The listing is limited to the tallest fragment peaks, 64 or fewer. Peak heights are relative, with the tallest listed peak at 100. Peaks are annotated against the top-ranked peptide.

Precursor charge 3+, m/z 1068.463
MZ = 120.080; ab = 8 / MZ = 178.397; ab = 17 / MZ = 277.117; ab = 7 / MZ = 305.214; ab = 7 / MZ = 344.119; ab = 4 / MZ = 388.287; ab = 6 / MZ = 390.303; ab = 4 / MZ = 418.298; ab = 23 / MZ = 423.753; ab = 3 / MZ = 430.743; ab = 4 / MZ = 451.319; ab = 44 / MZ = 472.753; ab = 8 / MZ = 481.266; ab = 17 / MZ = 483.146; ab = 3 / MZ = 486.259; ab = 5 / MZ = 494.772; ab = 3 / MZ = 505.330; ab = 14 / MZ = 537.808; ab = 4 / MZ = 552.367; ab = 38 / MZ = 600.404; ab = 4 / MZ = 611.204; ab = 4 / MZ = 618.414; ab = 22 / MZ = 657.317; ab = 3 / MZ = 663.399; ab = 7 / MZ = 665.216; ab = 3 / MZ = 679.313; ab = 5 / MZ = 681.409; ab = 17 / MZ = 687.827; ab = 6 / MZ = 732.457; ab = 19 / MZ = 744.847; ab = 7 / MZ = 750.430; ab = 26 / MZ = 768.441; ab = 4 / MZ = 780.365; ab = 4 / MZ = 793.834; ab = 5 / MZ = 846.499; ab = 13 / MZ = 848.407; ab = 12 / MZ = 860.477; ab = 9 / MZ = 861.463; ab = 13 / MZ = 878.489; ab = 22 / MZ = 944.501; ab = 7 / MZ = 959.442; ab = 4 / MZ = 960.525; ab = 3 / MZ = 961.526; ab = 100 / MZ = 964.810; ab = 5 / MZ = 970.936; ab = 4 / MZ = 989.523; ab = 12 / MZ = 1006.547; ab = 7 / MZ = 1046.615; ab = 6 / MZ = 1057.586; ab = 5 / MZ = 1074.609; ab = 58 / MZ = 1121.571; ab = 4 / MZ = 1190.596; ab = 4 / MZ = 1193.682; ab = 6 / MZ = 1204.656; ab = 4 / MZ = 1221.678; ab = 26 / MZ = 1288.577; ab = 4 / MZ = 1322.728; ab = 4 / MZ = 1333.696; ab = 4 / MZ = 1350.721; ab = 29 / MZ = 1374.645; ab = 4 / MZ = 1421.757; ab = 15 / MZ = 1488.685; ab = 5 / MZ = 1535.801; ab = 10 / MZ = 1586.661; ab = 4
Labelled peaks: 120.080 (Imm-F); 277.117 (internal FE); 305.214 (whole tag); 344.119 (internal NND); 390.303 (a1); 418.298 (b1); 451.319 (y1); 505.330 (b2); 552.367 (y2); 600.404 (b3-H2O); 618.414 (b3); 663.399 (y3-H2O); 681.409 (y3); 732.457 (b4); 750.430 (y4-H3PO4); 846.499 (b5); 848.407 (y4); 878.489 (y5-H3PO4); 944.501 (b6-NH3); 959.442 (y5-NH3); 961.526 (b6); 1006.547 (y6-H3PO4); 1046.615 (a7); 1057.586 (b7-NH3); 1074.609 (b7); 1121.571 (y7-H3PO4); 1193.682 (a8); 1204.656 (b8-NH3); 1221.678 (b8); 1288.577 (y8-H3PO4); 1322.728 (a9); 1333.696 (b9-NH3); 1350.721 (b9); 1421.757 (b10); 1535.801 (b11)
Proposed peptide: (tmtpro)-LSLNNDIFEANS(ph)DS(ph)DQQS(ph)ETK(tmtpro)
Estimated confidence: highly likely
Could also be: none
Calculated monoisotopic mass: 3202.3643 Da; Bond coverage: 15 of 20; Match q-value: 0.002; Observed mass: 3202.367 Da; Residues whose order the peaks leave open: S12-Q17

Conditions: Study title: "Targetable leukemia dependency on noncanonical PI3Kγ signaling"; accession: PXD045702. The sample originates from Homo sapiens. Conditions of this sample: extract: phosphopeptide enrichment (Fe-NTA). For digestion, trypsin was used. The mass spectrometer used was Orbitrap Fusion Lumos, with HCD as the fragmentation method.